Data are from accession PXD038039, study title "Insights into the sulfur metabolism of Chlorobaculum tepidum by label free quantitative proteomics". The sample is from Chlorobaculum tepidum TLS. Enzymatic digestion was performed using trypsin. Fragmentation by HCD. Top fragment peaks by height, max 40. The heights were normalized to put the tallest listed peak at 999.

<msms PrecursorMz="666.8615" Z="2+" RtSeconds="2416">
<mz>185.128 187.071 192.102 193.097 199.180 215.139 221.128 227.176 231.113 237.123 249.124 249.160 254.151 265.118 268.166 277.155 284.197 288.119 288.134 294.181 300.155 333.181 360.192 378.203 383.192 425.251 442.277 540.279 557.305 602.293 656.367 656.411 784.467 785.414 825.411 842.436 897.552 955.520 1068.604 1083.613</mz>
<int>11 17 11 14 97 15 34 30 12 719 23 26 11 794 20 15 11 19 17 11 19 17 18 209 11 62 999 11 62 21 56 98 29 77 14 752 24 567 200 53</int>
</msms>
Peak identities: 442.28 y4, 557.31 y5 +D, 656.37 y6 +V, 785.41 y7 +E, 842.44 y8 +G, 955.52 y9 +I, 1068.60 y10 +I, 265.12 b2 +TY, 378.20 b3 +I, 425.25 y4-NH3, 540.28 y5-NH3, 825.41 y8-NH3, 360.19 b3-H2O, 237.12 a2, 187.07 internal-GE, 199.18 internal-II-CO, 227.18 internal-II, 249.16 internal-YI-CO, 268.17 internal-PAV, 277.16 internal-YI, 284.20 internal-IIG, 300.16 internal-IGE, 383.19 internal-VDPA
Peptide: TYIIGEVDPAVR 99%
Mods: none
Monoisotopic mass: 1331.7085 Da
Precursor mass error: -0.1 ppm
Intensity explained: 92%
Cleavages seen: 7 of 11
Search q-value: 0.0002
Protein: Methionine aminopeptidase (map, Q8KAJ2)
Residues: 118-129
Species: Chlorobaculum tepidum
Neutral mass: 1331.708 Da
Residues whose order the peaks leave open: T1-Y2, P9-R12
Probable co-eluting peptide: FTGELQPGITLR/2 at m/z 666.37, with 249.12 b2, 656.41 y6, 784.47 y7, 897.55 y8, 1083.61 y10